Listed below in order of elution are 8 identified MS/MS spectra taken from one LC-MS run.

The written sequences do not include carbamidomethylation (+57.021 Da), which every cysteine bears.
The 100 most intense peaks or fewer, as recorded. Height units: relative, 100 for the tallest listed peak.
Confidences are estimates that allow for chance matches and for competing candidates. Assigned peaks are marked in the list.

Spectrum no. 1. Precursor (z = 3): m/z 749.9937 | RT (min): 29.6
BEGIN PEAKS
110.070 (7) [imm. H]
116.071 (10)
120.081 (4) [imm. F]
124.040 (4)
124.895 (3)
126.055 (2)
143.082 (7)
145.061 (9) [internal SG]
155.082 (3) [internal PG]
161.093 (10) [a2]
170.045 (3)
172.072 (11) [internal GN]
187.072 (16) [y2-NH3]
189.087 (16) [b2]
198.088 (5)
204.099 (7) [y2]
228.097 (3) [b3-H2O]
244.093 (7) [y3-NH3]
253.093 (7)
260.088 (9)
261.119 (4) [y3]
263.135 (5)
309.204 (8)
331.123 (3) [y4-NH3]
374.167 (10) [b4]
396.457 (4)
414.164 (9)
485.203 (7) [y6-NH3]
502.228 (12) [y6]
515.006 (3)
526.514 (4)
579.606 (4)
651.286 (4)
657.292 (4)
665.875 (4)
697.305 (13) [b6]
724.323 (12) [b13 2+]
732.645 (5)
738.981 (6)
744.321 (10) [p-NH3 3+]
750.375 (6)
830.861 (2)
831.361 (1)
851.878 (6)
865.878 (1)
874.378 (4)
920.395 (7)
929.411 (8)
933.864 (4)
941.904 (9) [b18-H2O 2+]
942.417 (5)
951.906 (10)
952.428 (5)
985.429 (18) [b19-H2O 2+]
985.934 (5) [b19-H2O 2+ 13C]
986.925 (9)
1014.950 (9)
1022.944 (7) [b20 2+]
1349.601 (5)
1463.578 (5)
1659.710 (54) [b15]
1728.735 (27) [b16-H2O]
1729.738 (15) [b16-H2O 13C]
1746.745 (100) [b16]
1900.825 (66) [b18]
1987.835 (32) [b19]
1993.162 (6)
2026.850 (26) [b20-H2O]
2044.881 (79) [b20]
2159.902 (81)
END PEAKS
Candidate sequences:
#1 STGQWHSESGSFRPDSPGSGNA | 90%

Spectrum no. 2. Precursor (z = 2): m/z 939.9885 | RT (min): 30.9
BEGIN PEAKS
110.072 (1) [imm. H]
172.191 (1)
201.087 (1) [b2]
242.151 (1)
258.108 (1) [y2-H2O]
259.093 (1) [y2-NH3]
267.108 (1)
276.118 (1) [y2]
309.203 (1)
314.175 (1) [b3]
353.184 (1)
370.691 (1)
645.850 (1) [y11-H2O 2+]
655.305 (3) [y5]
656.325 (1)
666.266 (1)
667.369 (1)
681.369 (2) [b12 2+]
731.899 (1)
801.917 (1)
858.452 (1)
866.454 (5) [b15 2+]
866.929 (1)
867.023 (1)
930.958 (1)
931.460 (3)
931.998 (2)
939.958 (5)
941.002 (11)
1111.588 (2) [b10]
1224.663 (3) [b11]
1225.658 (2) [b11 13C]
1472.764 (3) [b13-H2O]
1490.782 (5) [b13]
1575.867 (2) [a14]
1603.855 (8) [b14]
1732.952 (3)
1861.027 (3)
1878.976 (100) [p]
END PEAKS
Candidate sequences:
#1 AELQEGARQKLHELQE | 90%

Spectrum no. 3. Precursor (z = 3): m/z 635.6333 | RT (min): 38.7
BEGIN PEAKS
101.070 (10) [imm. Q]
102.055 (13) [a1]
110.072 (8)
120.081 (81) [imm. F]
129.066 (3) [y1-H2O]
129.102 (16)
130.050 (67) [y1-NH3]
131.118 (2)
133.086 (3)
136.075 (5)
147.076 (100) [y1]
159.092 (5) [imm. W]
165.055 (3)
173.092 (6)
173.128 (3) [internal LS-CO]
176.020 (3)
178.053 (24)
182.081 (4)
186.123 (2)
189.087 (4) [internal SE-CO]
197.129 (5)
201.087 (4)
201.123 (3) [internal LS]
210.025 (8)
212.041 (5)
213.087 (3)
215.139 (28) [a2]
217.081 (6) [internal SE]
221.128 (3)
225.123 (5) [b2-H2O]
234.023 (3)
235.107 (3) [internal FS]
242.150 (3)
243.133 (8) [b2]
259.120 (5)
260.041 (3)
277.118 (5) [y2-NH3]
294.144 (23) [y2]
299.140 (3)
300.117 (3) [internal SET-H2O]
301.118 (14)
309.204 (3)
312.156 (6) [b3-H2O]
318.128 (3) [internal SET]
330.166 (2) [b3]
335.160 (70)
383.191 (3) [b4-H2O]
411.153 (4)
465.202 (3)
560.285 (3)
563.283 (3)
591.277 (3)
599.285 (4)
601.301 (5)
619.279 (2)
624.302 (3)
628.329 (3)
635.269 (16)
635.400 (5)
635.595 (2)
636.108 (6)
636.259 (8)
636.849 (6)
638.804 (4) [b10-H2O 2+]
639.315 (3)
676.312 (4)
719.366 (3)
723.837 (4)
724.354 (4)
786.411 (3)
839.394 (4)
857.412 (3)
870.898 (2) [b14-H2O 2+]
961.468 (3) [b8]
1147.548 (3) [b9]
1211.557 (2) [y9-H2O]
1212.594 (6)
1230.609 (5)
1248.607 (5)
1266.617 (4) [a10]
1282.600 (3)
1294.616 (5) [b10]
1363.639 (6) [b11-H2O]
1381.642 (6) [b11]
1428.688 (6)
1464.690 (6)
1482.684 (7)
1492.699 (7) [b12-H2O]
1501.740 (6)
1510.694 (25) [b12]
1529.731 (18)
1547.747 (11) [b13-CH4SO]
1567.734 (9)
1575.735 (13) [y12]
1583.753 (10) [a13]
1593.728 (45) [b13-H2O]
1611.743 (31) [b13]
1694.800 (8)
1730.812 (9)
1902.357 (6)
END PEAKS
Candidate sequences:
#1 ELSAKM[Oxidation]REWFSETFQ | 99%

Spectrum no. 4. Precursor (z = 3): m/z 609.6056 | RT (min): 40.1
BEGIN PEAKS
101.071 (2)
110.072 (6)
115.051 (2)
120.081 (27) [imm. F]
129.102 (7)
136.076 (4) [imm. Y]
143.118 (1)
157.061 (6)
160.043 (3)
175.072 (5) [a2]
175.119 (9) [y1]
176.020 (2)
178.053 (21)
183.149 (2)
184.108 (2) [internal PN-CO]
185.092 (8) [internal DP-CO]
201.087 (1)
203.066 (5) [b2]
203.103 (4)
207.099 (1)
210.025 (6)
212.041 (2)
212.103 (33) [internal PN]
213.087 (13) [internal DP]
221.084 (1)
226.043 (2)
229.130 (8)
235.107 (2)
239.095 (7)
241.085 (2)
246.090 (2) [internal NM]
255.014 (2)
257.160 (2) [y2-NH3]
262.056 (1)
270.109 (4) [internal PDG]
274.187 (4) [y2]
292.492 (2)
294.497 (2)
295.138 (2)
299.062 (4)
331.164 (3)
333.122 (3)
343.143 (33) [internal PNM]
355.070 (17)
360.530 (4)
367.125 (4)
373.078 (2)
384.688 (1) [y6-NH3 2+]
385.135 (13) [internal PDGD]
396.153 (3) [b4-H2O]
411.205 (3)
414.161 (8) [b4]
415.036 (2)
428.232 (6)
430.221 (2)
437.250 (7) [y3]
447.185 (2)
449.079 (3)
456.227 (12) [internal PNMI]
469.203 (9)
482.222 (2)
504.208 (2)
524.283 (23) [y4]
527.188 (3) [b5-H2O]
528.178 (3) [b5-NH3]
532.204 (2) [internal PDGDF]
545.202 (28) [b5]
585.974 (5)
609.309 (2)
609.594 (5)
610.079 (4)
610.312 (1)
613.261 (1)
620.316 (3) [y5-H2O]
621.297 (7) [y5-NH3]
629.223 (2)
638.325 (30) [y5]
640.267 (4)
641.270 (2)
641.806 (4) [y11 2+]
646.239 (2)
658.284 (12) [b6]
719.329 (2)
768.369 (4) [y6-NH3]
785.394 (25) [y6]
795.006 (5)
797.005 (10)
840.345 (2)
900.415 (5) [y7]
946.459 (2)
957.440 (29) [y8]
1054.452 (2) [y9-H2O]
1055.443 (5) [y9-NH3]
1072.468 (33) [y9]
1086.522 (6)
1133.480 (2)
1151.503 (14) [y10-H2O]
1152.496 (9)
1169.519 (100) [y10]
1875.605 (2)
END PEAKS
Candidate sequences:
#1 SDPNMIPDGDFNSYVR | 99%

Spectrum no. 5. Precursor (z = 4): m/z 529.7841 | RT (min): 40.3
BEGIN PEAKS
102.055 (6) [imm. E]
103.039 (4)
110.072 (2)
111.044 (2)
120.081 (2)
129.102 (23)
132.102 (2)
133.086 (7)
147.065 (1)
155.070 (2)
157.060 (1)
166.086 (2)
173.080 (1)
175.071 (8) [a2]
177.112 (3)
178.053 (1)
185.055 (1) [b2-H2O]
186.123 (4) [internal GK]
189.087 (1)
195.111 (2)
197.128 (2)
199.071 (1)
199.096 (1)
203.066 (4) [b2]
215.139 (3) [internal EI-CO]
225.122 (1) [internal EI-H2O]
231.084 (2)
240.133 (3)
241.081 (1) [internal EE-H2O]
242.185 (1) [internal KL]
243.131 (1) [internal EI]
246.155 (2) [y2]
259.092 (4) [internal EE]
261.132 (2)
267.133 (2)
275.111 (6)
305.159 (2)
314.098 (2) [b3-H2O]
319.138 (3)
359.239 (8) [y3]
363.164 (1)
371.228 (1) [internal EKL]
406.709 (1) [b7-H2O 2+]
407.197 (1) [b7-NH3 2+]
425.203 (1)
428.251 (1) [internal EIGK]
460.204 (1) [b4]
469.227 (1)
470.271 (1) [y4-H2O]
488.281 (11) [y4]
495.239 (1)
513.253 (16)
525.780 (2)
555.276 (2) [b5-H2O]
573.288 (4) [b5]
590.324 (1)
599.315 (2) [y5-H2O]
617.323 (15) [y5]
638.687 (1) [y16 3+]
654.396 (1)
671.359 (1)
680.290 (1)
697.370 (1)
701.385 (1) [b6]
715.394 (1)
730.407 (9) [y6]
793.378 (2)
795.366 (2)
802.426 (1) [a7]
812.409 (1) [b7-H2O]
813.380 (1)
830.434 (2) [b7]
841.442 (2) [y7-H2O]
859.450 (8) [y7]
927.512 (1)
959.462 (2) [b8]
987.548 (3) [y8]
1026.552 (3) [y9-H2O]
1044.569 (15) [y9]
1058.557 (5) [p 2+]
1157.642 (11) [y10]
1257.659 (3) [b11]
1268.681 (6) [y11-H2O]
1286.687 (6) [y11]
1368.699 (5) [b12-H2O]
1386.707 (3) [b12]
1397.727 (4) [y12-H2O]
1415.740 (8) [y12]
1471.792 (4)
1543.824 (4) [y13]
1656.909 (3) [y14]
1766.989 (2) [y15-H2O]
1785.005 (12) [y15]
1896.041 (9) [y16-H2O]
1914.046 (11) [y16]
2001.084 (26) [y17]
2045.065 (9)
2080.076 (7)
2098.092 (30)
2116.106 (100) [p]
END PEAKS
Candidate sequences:
#1 DSEKLKEEIGKELEELRA | 99%

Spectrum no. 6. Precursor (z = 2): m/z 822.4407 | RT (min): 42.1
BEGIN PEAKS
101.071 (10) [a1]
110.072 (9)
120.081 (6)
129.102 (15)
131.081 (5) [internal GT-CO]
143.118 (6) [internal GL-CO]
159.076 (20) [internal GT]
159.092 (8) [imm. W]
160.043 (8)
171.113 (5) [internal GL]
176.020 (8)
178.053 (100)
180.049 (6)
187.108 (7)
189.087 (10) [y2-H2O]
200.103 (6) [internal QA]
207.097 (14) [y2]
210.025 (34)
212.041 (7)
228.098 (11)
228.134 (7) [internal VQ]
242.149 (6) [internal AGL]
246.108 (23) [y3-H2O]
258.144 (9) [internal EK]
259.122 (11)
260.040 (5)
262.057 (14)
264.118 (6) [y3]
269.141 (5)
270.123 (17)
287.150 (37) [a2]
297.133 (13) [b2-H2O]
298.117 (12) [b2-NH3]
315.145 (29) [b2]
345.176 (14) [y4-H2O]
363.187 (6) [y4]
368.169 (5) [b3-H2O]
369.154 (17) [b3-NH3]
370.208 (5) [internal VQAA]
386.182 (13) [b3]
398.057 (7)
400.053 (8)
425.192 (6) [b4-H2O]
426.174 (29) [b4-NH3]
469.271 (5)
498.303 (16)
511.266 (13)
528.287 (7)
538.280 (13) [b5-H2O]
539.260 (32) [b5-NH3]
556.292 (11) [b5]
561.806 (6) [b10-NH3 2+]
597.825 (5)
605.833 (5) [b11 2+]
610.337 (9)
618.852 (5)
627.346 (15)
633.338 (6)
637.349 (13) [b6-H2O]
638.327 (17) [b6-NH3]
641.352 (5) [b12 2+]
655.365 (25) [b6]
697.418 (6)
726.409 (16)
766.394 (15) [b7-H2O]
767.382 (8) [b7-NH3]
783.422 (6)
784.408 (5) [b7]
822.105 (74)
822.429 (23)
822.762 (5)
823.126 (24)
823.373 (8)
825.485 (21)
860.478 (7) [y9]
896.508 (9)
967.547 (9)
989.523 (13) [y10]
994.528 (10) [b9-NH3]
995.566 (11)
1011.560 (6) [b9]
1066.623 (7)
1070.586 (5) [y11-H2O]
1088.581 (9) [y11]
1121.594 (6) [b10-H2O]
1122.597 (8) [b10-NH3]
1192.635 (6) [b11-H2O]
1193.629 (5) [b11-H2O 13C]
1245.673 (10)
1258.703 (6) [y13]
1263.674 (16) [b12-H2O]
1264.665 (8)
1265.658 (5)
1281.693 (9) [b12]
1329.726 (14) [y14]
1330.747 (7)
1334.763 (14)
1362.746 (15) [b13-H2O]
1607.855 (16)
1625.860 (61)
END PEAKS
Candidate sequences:
#1 QWAGLVEKVQAAVGTS | 99%

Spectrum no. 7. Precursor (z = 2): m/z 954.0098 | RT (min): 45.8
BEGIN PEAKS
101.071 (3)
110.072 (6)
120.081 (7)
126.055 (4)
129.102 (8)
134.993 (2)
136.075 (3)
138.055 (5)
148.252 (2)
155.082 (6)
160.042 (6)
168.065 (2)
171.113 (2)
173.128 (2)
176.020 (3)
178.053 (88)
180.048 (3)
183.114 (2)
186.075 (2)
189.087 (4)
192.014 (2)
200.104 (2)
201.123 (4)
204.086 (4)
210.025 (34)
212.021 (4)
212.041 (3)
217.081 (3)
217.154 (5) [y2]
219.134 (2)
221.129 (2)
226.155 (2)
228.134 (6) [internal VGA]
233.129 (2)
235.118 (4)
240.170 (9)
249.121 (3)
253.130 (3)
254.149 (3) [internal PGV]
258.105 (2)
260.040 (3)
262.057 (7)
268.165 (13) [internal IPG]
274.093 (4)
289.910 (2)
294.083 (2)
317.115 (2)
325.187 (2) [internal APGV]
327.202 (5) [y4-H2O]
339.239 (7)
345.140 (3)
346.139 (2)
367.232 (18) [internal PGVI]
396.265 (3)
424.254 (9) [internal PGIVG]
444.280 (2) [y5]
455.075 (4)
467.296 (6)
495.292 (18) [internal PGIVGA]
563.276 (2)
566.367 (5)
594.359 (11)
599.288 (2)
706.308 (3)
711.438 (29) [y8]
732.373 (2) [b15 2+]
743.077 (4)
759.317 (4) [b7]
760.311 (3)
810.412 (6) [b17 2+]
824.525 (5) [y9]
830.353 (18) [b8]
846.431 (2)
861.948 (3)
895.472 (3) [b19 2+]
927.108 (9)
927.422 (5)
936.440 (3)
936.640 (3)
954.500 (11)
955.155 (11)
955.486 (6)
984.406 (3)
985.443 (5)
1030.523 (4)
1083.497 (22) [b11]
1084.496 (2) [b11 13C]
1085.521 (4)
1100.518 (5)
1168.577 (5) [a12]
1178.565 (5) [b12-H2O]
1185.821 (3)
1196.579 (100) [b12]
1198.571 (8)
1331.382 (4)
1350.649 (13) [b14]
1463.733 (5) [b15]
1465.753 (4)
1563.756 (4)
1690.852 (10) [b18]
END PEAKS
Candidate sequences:
#1 KEGEEADAPGVIPGIVGAVV | 99%

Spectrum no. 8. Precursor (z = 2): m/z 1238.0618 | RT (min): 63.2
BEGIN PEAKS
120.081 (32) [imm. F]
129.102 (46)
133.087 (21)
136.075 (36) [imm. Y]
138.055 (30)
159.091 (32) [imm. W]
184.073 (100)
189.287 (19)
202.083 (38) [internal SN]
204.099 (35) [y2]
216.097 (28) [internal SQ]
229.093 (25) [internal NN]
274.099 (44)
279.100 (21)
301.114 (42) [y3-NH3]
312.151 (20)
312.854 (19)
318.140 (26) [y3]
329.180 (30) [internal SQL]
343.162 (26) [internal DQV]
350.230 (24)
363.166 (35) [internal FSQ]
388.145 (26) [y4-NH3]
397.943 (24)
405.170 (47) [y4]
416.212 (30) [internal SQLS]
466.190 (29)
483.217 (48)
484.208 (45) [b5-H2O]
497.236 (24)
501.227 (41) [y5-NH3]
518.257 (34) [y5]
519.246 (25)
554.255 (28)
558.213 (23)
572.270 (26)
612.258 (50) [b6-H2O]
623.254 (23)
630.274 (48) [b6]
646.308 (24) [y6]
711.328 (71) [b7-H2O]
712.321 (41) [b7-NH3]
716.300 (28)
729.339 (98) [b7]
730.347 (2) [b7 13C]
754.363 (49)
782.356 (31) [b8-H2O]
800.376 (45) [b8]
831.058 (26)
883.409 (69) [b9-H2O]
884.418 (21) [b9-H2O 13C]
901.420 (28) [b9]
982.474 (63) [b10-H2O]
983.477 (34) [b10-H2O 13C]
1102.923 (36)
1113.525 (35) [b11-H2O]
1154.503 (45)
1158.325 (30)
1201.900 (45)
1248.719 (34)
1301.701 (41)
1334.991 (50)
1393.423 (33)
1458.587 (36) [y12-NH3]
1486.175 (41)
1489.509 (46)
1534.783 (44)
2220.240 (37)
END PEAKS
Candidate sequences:
#1 EVSADQVATVMWDYFSQLSNNA | 90%

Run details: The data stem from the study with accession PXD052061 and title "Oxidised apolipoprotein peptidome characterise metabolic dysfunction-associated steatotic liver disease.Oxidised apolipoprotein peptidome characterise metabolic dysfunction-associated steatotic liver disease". Organism: Homo sapiens. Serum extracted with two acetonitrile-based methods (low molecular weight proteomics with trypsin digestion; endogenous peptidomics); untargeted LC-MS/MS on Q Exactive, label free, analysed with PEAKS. Sample conditions: material: serum. Protease digestion: not performed. Acquisition instrument: Q Exactive.